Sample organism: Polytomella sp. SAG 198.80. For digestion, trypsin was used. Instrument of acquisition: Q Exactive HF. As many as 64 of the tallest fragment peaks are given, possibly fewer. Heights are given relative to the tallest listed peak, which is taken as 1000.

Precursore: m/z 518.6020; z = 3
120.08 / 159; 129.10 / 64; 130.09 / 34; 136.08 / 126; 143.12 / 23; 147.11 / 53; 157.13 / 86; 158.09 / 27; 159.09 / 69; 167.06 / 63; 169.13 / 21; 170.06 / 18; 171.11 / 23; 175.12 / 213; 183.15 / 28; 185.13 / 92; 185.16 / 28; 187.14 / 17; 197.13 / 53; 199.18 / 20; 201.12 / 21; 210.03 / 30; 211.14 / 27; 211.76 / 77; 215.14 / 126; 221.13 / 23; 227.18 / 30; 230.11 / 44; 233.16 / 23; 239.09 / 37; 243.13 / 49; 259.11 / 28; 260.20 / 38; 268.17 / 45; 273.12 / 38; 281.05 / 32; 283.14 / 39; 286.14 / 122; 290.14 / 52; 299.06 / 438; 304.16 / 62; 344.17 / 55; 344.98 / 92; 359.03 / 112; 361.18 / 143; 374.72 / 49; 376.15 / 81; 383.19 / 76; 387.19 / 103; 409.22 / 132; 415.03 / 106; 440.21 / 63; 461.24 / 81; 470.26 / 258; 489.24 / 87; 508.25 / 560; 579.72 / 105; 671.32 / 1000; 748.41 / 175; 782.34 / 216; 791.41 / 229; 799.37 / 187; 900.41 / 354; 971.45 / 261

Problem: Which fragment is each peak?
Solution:
mz,ion
175.12,y1 +R
290.14,y2 +D
361.18,y3 +A
508.25,y4 +F
671.32,y5 +Y
799.37,y6 +Q
900.41,y7 +T
971.45,y8 +A
185.13,b2 +LA
470.26,b5 +IGD
158.09,y1-NH3
273.12,y2-NH3
782.34,y6-NH3
157.13,a2
143.12,IG-CO internal
171.11,IG internal
230.11,TQ internal
286.14,IGD internal
120.08,F immonium
136.08,Y immonium

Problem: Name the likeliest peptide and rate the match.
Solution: LAIGDLATQYFADR, probability 0.99

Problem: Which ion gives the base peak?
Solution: m/z 671.32 corresponds to y5, i.e. the last 5 residues (YFADR), charge 1+.

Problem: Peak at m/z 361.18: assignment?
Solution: Peak at m/z 361.18, assigned y3: the last 3 residues (ADR), charge 1+.

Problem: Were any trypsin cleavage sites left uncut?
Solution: Missed sites: 0.